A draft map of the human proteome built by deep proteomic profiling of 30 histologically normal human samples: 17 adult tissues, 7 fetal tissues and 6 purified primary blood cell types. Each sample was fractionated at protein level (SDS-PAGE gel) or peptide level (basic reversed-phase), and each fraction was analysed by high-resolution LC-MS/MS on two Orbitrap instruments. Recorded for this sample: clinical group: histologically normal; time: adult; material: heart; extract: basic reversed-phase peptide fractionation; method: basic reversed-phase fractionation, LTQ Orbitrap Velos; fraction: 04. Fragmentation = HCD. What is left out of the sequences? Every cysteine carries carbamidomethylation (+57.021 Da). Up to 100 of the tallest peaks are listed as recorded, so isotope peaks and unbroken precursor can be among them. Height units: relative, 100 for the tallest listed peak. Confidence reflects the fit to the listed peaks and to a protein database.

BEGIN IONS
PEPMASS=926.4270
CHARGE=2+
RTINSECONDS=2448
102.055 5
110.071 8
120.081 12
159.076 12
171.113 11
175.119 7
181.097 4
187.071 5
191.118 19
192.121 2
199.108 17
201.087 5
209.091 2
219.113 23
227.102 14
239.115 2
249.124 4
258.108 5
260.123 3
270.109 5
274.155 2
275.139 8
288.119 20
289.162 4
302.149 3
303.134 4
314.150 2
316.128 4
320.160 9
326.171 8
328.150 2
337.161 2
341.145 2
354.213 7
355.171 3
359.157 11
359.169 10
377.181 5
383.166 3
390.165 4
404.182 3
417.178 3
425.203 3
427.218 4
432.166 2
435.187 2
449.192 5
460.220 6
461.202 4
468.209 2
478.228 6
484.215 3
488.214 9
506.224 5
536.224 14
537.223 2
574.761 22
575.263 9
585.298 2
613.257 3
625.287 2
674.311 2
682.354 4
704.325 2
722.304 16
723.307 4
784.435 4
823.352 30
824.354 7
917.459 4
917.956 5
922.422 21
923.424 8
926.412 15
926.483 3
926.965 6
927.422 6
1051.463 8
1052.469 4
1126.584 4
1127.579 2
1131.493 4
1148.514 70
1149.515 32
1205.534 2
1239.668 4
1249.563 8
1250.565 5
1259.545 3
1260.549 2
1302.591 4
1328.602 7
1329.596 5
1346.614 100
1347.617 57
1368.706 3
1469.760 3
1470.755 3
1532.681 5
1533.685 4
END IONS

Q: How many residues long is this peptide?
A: 17 residues.

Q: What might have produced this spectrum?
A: AFTGEPTPEVTWSCGGR (99%)

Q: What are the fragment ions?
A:
m/z 1346.614: y12
m/z 1148.514: y10
m/z 1347.617: y12 isotope
m/z 1149.515: y10 isotope
m/z 823.352: y7
m/z 219.113: b2
m/z 574.761: y10^2+
m/z 922.422: y8
m/z 288.119: int TGE
m/z 191.118: a2
m/z 199.108: int PT
m/z 722.304: y6
m/z 536.224: y5
m/z 227.102: int EP
m/z 159.076: int TG
m/z 120.081: immonium F
m/z 171.113: int PT-CO
m/z 359.169: b4-H2O
m/z 575.263: y10^2+ isotope
m/z 488.214: b5-H2O
m/z 320.160: b3
m/z 326.171: int PEV
m/z 1051.463: y9
m/z 1249.563: y11
m/z 923.424: y8 isotope
m/z 1328.602: y12-H2O
m/z 824.354: y7 isotope
m/z 175.119: y1
m/z 478.228: a5
m/z 1329.596: y12-H2O isotope
m/z 102.055: immonium E
m/z 1250.565: y11 isotope
m/z 449.192: y4
m/z 377.181: b4
m/z 270.109: int TGE-H2O
m/z 187.071: int GE
m/z 506.224: b5
m/z 1532.681: y14
m/z 1052.469: y9 isotope
m/z 427.218: int TPEV
m/z 181.097: int PT-H2O
m/z 289.162: y3
m/z 723.307: y6 isotope
m/z 1533.685: y14 isotope
m/z 249.124: int FT
m/z 1131.493: y10-NH3
m/z 425.203: int EPTP
m/z 302.149: b3-H2O
m/z 435.187: int FTGE
m/z 537.223: y5 isotope
m/z 432.166: y4-NH3
m/z 704.325: b7
m/z 328.150: int EPT
m/z 625.287: y11^2+
m/z 209.091: int EP-H2O
m/z 192.121: a2 isotope

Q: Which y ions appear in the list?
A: y1, y3, y4, y5, y6, y7, y8, y9, y10, y11, y12 and y14.

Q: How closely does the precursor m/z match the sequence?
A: The m/z calculates to 926.4202, so the error is +7.4 ppm.

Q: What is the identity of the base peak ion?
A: The ion observed at m/z 1346.614 is y12. It represents the last 12 residues (PTPEVTWSCGGR), charge 1+.